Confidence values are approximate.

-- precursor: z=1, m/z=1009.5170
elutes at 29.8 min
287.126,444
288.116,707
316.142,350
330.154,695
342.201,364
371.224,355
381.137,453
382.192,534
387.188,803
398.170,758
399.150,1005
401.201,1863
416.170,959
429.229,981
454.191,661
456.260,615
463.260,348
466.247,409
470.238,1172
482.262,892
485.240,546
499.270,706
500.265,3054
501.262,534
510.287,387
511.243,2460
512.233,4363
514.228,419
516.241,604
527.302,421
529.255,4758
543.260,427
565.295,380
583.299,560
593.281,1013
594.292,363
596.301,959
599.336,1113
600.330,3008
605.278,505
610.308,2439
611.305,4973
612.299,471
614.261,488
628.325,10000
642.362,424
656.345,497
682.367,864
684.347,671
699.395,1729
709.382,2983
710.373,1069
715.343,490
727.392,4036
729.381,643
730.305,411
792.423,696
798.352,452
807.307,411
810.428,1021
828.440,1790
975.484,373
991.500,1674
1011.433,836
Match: QASELVVTY - very high, 99%
Precursor error: -3.0 ppm
Matched intensity: 69%
Backbone bonds with an ion: 7 of 8
Protein match: Axin-2 (AXIN2, Q9Y2T1)
Protein positions: 760-768
Labelled peaks: 382.192 y3, 810.428 y7, 287.126 b3, 416.170 b4, 529.255 b5, 628.325 b6, 727.392 b7, 828.440 b8, 463.260 y4-H2O, 398.170 b4-H2O, 399.150 b4-NH3, 511.243 b5-H2O, 512.233 b5-NH3, 610.308 b6-H2O, 611.305 b6-NH3, 709.382 b7-H2O, 710.373 b7-NH3, 501.262 a5, 600.330 a6, 699.395 a7, 991.500 p-H2O, 288.116 int(ASE), 342.201 int(ELV), 401.201 int(ASEL), 429.229 int(SELV), 612.299 b6-NH3 13C

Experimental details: Species of origin: Homo sapiens. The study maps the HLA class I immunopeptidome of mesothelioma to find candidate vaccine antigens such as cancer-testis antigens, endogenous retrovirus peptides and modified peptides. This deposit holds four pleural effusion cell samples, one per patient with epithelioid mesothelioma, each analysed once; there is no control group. Sample details: material: pleural effusion cells; clinical group: epithelioid malignant pleural mesothelioma; extract: HLA class I peptides (W6/32 immunoprecipitation). A protease was not used on the sample before the peptides were measured. Instrument used: Bruker Daltonics timsTOF series.